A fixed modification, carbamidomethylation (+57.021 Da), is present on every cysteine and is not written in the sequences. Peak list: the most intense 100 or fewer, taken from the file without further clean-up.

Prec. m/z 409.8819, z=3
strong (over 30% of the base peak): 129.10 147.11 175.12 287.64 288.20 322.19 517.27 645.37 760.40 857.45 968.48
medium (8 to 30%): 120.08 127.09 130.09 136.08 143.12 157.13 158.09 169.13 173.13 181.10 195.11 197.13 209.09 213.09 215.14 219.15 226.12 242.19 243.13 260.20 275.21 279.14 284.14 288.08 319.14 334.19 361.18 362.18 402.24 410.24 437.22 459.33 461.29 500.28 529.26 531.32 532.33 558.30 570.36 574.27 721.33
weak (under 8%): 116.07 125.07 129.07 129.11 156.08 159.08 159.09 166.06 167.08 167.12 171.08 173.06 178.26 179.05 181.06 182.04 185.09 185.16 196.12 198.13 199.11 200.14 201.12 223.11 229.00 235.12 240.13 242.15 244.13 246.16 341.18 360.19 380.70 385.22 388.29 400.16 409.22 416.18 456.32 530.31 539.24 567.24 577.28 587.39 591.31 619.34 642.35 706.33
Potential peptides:
1. GAIEPDKDNIR, near certain
Calculated mass: 1226.6255 Da; Precursor error: -1.3 ppm; Intensity explained: 30%; Bond coverage: 9 of 10; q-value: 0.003; Protein: Glycylpeptide N-tetradecanoyltransferase 2 (Nmt2, O70311); Termini: one end was not made by the enzyme; Residues whose order the peaks leave open: G1-A2
Marked peaks:
mz,ion
857.45,y7
760.40,y6
645.37,y5
175.12,y1
517.27,y4
968.48,y8-H2O
288.20,y2
402.24,y3
158.09,y1-NH3
129.07,b2
380.70,y6++
129.11,imm. R
242.15,b3
385.22,y3-NH3
341.18,int. PDK

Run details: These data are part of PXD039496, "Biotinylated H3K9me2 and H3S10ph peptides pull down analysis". The sample material stems from Mus musculus. Recorded for this sample: strain: EGFP-SSC cell line; material: spermatogonial stem cell lysate; treatment: H3K9me2 peptide bait; time: 48 h differentiation co-culture; extract: biotin-streptavidin peptide pull-down, on-bead digest. For digestion, trypsin was used. Recorded on Orbitrap Fusion Lumos. Multiply charged fragments may be listed at their singly charged m/z, since the data were charge-deconvoluted.